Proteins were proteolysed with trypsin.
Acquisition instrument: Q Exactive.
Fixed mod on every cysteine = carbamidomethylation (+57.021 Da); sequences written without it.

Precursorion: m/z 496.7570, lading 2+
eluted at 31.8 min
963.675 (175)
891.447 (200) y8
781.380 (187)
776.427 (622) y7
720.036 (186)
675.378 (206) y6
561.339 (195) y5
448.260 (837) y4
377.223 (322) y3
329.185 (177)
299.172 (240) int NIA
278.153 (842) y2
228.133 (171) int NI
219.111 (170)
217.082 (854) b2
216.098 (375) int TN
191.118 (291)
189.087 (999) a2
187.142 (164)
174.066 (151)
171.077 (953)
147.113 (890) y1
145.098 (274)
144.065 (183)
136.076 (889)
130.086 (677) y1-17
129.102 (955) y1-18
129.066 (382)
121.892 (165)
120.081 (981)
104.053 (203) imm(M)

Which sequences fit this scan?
{"TDTNIAVMK": "confident, 99%"}

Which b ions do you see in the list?
b2.

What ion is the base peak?
The annotation at m/z 189.087 is a2, which stands for the first 2 residues (TD), charge 1+, minus CO.

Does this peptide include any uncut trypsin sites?
No.

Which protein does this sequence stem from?
Glycosyl transferase (BKP66_07980, A0AAP7N948), residues 260 to 268.